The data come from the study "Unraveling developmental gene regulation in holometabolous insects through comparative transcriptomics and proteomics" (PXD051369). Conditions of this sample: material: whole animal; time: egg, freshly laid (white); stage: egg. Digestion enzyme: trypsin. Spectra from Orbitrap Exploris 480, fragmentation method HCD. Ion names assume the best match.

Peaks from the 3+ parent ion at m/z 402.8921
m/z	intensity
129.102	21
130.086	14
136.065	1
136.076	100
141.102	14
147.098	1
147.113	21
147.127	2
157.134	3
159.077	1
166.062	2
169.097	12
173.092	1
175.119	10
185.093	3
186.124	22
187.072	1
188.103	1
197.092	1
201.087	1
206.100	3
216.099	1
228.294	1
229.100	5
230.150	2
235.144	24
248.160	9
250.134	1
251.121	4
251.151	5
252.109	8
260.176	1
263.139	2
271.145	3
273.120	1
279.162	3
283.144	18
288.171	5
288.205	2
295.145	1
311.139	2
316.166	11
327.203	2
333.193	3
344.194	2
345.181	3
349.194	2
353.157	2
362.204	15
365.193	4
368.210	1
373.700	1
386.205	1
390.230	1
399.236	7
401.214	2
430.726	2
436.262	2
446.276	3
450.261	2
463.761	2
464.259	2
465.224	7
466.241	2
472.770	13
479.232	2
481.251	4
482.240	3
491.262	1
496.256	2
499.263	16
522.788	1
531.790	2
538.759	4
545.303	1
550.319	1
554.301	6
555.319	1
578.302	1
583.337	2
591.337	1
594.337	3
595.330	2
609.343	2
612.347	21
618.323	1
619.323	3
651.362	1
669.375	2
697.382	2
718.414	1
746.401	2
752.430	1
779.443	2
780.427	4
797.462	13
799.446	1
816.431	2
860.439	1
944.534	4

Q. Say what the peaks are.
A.
- 129.102: y1-H2O
- 130.086: y1-NH3
- 136.076: imm(Y)
- 147.113: y1
- 173.092: y3-NH3 2+
- 188.103: int NT-CO
- 216.099: int NT
- 230.150: y2-H2O
- 235.144: a2
- 248.160: y2
- 250.134: y4 2+
- 251.151: int IH
- 252.109: int HN
- 263.139: b2
- 283.144: int YF-CO
- 311.139: int YF
- 333.193: int FK(cam)
- 344.194: y3-H2O
- 345.181: y3-NH3
- 353.157: int HNT
- 362.204: y3
- 365.193: int IHN
- 390.230: y6-H2O 2+
- 399.236: y6 2+
- 446.276: int FK(cam)I
- 463.761: y7-H2O 2+
- 464.259: y7-NH3 2+
- 466.241: int IHNT
- 472.770: y7 2+
- 481.251: y4-H2O
- 482.240: y4-NH3
- 496.256: int YFK(cam)
- 499.263: y4
- 554.301: y8 2+
- 578.302: b4-NH3
- 583.337: int FK(cam)IH
- 594.337: y5-H2O
- 595.330: b4
- 609.343: int YFK(cam)I
- 612.347: y5
- 797.462: y6
- 944.534: y7

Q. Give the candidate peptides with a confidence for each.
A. VYFK(cam)IHNTK
Certainty: 90%
Other contenders: none found

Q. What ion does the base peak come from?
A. m/z 136.076 is imm(Y): the immonium ion of tyrosine.

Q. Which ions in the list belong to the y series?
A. y1, y2, y3, y4, y5, y6, y7 and y8.

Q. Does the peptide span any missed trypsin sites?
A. None present.

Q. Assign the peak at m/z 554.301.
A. The identity of the m/z 554.301 peak is y8 2+: the last 8 residues (YFKIHNTK), charge 2+.